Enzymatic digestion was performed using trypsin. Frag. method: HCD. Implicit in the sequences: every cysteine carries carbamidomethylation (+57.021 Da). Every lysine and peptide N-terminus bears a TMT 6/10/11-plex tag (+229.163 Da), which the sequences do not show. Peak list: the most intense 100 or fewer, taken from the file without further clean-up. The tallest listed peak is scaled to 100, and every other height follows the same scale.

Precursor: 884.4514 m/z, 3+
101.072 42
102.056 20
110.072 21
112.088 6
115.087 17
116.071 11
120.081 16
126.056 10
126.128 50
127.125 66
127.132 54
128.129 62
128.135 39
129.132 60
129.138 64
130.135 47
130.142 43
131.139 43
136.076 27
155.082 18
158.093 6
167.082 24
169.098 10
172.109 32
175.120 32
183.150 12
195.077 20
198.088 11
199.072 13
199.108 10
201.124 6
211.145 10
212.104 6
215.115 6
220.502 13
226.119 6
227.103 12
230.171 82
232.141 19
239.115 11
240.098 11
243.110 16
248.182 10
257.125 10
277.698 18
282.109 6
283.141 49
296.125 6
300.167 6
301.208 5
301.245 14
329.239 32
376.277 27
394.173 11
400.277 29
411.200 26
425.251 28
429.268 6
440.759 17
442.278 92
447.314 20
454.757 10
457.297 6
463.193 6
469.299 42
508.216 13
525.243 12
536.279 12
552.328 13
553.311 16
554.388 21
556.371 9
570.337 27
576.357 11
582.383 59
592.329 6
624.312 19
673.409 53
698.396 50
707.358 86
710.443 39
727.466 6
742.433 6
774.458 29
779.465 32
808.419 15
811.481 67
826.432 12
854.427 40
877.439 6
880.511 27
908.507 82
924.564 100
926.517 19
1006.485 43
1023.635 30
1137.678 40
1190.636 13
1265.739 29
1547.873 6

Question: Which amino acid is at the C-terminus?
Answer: Arginine, written R.

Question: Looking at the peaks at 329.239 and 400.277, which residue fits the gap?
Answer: Spacing 71.038 -> alanine (A), residue mass 71.037.

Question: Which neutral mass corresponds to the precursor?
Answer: Computed: 2650.332 Da. Method: (m/z − 1.00728) × 3.

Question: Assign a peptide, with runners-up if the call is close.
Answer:
1) VAS[Phospho]IQS[Phospho]EPGQQNVLLQQPLGR [secure]

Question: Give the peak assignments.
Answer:
m/z 924.564: y8
m/z 442.278: y4
m/z 230.171: cleaved tag
m/z 811.481: y7
m/z 127.125: tag reporter
m/z 129.138: tag reporter
m/z 128.129: tag reporter
m/z 129.132: tag reporter
m/z 582.383: b4-H3PO4
m/z 127.132: tag reporter
m/z 698.396: y6
m/z 126.128: tag reporter
m/z 283.141: internal-PGQ
m/z 130.135: tag reporter
m/z 1006.485: b7-H3PO4
m/z 130.142: tag reporter
m/z 131.139: tag reporter
m/z 469.299: b3-H3PO4
m/z 101.072: imm(Q)
m/z 1137.678: y10
m/z 128.135: tag reporter
m/z 710.443: b5-H3PO4
m/z 329.239: b1
m/z 175.120: y1
m/z 1023.635: y9
m/z 1265.739: y11
m/z 400.277: b2
m/z 425.251: y4-NH3
m/z 570.337: y5
m/z 411.200: internal-PGQQ
m/z 102.056: imm(E)
m/z 232.141: y2
m/z 624.312: internal-PGQQNV
m/z 553.311: y5-NH3
m/z 808.419: b5
m/z 301.245: a1
m/z 525.243: internal-PGQQN
m/z 112.088: imm(R-NH3)
m/z 215.115: y2-NH3
m/z 1547.873: y14
m/z 877.439: b6-H3PO4
m/z 158.093: y1-NH3

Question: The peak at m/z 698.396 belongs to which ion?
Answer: m/z 698.396 corresponds to y6, i.e. the last 6 residues (QQPLGR), charge 1+.

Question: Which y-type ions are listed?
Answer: y1, y2, y4, y5, y6, y7, y8, y9, y10, y11 and y14.